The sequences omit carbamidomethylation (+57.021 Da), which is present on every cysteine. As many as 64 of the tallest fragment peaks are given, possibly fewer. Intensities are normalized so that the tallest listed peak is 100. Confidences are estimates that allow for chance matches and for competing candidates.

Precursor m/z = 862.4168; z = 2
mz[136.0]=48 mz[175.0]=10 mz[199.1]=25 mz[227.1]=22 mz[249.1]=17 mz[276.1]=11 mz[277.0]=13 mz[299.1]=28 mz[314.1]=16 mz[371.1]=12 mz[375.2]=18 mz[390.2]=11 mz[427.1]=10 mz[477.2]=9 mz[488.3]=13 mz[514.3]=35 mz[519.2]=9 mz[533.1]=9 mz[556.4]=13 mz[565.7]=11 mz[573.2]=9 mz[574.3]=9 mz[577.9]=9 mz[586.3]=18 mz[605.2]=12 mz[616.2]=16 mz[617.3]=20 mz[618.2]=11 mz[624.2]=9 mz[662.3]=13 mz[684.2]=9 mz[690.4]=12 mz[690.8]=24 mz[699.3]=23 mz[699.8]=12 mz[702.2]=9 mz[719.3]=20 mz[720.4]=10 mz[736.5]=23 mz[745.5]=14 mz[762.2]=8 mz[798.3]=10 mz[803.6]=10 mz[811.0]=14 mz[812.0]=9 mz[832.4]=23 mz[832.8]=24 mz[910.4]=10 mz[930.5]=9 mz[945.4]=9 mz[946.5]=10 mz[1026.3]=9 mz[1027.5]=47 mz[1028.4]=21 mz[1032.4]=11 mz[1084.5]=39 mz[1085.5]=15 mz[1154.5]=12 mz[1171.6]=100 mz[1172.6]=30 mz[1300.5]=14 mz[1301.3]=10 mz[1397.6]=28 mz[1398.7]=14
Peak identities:
* 175.0 = y1 +R
* 375.2 = y3 +SI
* 488.3 = y4 +I
* 617.3 = y5 +E
* 745.5 = y6 +Q
* 930.5 = y8 +GQ
* 1027.5 = y9 +P
* 514.3 = y9^2
* 1084.5 = y10 +G
* 1171.6 = y11 +S
* 586.3 = y11^2
* 1300.5 = y12 +E
* 1397.6 = y13 +P
* 699.3 = y13^2
* 1154.5 = y11-17
* 299.1 = a2
* 1028.4 = y9+i
* 1085.5 = y10+i
* 1172.6 = y11+i
* 1301.3 = y12+i
* 1398.7 = y13+i
Assignment: YYPESGPGQQEISIR - 99%
Modifications: none
Chemical formula: C76H114N20O26
Theoretical neutral mass: 1722.8213 Da
Bond coverage: 11 of 14
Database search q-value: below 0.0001
Source protein: L-glutamine synthetase (Tery_4681, Q10VS8)
Protein positions: 191-205
Protein's organism: Trichodesmium erythraeum
Residues whose order the peaks leave open: G8-Q9, S13-I14

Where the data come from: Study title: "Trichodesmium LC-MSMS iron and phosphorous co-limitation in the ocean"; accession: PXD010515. Taxonomy: Trichodesmium erythraeum IMS101. Experimental condition: strain: IMS101. Digestion of the proteins employed trypsin. For these measurements the instrument was Orbitrap Fusion. MS2 resolution: low (0.5 m/z tolerance).